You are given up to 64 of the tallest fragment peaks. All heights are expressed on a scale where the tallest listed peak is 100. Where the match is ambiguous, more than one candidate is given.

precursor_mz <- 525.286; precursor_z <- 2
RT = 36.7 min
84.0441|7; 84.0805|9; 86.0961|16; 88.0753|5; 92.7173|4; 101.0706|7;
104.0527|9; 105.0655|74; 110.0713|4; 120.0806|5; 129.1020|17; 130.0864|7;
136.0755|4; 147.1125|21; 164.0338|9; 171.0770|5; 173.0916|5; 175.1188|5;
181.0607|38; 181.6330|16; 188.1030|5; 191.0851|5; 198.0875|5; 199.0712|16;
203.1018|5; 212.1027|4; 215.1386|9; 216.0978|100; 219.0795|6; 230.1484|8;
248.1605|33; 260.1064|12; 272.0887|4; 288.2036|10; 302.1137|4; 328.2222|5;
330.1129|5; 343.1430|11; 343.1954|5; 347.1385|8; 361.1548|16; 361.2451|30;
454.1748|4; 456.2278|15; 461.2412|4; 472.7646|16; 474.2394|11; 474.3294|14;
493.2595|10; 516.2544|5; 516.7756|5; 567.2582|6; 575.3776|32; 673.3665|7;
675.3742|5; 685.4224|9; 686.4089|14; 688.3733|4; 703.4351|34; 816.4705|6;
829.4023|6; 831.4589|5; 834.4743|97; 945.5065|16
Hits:
- SQMQTIITK 99%
PTMs: none; Theoretical neutral mass: 1048.5587 Da; Share of listed intensity explained: 69%; Organism: Arabidopsis thaliana; Observed mass: 1048.557 Da; Residues whose order the peaks leave open: S1-Q2
Peak assignments: 147.11 [y1], 248.16 [y2], 361.25 [y3], 474.33 [y4], 575.38 [y5], 703.44 [y6], 834.47 [y7], 216.10 [b2], 347.14 [b3], 129.10 [y1-H2O], 130.09 [y1-NH3], 230.15 [y2-H2O], 685.42 [y6-H2O], 686.41 [y6-NH3], 816.47 [y7-H2O], 945.51 [y8-NH3], 472.76 [y8-H2O²⁺], 198.09 [b2-H2O], 199.07 [b2-NH3], 330.11 [b3-NH3], 188.10 [a2], 516.78 [precursor-NH3²⁺], 215.14 [internal-TI], 260.11 [internal-QM], 328.22 [internal-TII], 343.14 [internal-MQT-H2O], 343.20 [internal-QTI], 361.15 [internal-MQT], 474.24 [internal-MQTI], 84.04 [imm(Q-NH3)], 84.08 [imm(K-NH3)], 86.10 [imm(L/I)], 101.07 [imm(Q)], 104.05 [imm(M)]

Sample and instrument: Organism(s): Arabidopsis thaliana. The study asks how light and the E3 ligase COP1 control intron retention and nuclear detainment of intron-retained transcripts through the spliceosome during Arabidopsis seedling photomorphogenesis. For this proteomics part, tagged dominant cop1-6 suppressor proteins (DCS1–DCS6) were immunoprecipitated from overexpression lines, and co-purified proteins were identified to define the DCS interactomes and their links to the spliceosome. The peptides come from proteins digested with trypsin. For these measurements the instrument was Orbitrap Fusion and fragmentation was done by HCD.